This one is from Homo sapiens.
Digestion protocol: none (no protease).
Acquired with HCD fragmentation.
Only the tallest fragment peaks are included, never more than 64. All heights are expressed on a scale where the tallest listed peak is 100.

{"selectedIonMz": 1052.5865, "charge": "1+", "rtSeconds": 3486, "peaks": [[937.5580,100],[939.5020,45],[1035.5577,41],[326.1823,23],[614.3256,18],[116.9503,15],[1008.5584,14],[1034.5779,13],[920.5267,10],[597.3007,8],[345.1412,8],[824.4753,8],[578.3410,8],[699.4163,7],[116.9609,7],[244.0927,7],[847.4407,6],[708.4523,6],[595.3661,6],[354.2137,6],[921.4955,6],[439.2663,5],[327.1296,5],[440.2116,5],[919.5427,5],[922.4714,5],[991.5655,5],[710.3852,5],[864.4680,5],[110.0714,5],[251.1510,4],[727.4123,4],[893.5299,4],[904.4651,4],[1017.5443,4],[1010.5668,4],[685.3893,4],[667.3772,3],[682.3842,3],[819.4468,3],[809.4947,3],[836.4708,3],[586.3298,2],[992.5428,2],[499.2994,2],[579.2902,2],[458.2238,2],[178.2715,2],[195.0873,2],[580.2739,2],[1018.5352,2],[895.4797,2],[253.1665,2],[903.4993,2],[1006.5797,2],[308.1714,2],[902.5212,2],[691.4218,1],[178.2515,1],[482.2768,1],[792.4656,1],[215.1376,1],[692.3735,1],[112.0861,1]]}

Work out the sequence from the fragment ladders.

From precursor m/z 1052.5865 and charge 1+, the neutral mass comes to 1051.579 Da.

Stepping through the y ions from the C-terminus, beginning from water plus a proton (19.018):
y ion 326.1823: +307.1645 = a stretch that the mass alone does not identify
y ion 439.2663: +113.0840 = L/I
y ion 595.3661: +156.0998 = R
y ion 708.4523: +113.0862 = L/I
y ion 809.4947: +101.0424 = T
y ion 937.5580: +128.0633 = Q
MH+ minus the last y ion: 115.03 = D

b ions read from the N-terminal end; the starting point is a proton (1.007):
b2 244.0927: +243.0854 = perhaps D + Q, or E + N, or G + W (order unknown)
b3 345.1412: +101.0485 = T
b4 458.2238: +113.0826 = L/I
b5 614.3256: +156.1018 = R
b6 727.4123: +113.0867 = L/I
b7 864.4680: +137.0557 = H
b8 921.4955: +57.0275 = G
Delta (MH+ - H2O - last b): 113.08 = L/I

Sequence matched: DQTIRIHGL (theoretical mass 1051.577 Da). The masses do not tell L from I, so that choice is not read from the ladders.

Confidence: confident
Assignments:
mz,ion
326.18,y(3)
439.27,y(4)
595.37,y(5)
708.45,y(6)
809.49,y(7)
937.56,y(8)
244.09,b(2)
345.14,b(3)
458.22,b(4)
614.33,b(5)
727.41,b(6)
864.47,b(7)
921.50,b(8)
308.17,y(3)-18
578.34,y(5)-17
691.42,y(6)-17
792.47,y(7)-17
919.54,y(8)-18
920.53,y(8)-17
440.21,b(4)-18
597.30,b(5)-17
710.39,b(6)-17
847.44,b(7)-17
904.47,b(8)-17
586.33,a(5)
699.42,a(6)
836.47,a(7)
1034.58,precursor-18
1035.56,precursor-17
195.09,internal-HG
215.14,internal-TI
251.15,internal-IH
499.30,internal-QTIR
110.07,imm. H
112.09,imm. R-17